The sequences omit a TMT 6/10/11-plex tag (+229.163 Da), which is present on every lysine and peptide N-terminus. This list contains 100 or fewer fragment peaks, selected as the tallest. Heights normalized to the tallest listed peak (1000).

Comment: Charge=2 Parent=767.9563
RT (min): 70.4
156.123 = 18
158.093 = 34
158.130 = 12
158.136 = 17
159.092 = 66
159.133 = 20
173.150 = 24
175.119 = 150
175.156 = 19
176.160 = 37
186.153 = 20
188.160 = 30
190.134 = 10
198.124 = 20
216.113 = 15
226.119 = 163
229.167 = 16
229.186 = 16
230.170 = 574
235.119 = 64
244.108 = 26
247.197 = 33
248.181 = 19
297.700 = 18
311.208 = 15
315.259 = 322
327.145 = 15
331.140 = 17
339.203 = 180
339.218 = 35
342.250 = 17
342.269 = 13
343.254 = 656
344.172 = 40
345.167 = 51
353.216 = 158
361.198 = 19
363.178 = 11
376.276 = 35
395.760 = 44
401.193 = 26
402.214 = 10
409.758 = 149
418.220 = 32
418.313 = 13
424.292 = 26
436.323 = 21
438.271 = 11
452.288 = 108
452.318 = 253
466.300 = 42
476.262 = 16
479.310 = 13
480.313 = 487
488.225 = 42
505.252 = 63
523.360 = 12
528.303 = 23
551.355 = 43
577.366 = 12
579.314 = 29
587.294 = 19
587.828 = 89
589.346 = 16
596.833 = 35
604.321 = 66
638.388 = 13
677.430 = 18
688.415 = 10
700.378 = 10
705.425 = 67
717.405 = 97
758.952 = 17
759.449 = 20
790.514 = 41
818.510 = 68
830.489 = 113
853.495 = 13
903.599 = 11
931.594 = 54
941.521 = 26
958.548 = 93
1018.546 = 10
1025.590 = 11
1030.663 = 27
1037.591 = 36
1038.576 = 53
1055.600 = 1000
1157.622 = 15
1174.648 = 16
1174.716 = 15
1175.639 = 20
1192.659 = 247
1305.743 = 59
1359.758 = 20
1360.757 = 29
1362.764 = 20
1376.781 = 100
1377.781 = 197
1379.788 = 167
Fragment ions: 175.119 [y1+ +R]; 361.198 [y2+ +W]; 418.220 [y3+ +G]; 505.252 [y4+ +S]; 604.321 [y5+ +V]; 717.405 [y6+ +I]; 830.489 [y7+ +I]; 958.548 [y8+ +Q]; 1055.600 [y9+ +P]; 528.303 [y9++]; 1192.659 [y10+ +H]; 596.833 [y10++]; 343.254 [b1+ +L]; 480.313 [b2+ +H]; 577.366 [b3+ +P]; 705.425 [b4+ +Q]; 818.510 [b5+ +I]; 409.758 [b5++]; 931.594 [b6+ +I]; 466.300 [b6++]; 1030.663 [b7+ +V]; 1174.716 [b9+ +SG]; 158.093 [y1-NH3+]; 344.172 [y2-NH3+]; 401.193 [y3-NH3+]; 488.225 [y4-NH3+]; 587.294 [y5-NH3+]; 700.378 [y6-NH3+]; 941.521 [y8-NH3+]; 1037.591 [y9-H2O+]; 1038.576 [y9-NH3+]; 1174.648 [y10-H2O+]; 1175.639 [y10-NH3+]; 587.828 [y10-H2O++]; 315.259 [a1+]; 452.318 [a2+]; 677.430 [a4+]; 790.514 [a5+]; 903.599 [a6+]; 758.952 [p-H2O++]; 759.449 [p-NH3++]; 198.124 [internal PQ-CO]; 216.113 [internal GW-CO]; 226.119 [internal PQ]; 235.119 [internal HP]; 244.108 [internal GW]; 331.140 [internal SGW]; 339.203 [internal PQI]; 363.178 [internal HPQ]; 452.288 [internal PQII]; 476.262 [internal HPQI]; 551.355 [internal PQIIV]; 638.388 [internal PQIIVS]; 159.092 [W immonium]; 230.170 [tag ion]
Best hit: LHPQIIVSGWR - confident, 99%
Error: -0.1 ppm
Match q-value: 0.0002
From protein: T-complex protein 1 subunit beta (CCT2, Q9W392)
Position in protein: 121-131
Measured neutral mass: 1533.898 Da
Stretches of unproven order: none

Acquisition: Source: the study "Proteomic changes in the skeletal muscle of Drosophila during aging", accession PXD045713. Source species: Drosophila melanogaster. Experimental condition: run type: fraction series; strain: w1118; material: thorax (skeletal muscle), male; mixed conditions: age 1 week and 8 weeks; fraction: 14. The digesting enzyme was trypsin. MS2 spectra: HCD, acquired on Orbitrap Fusion.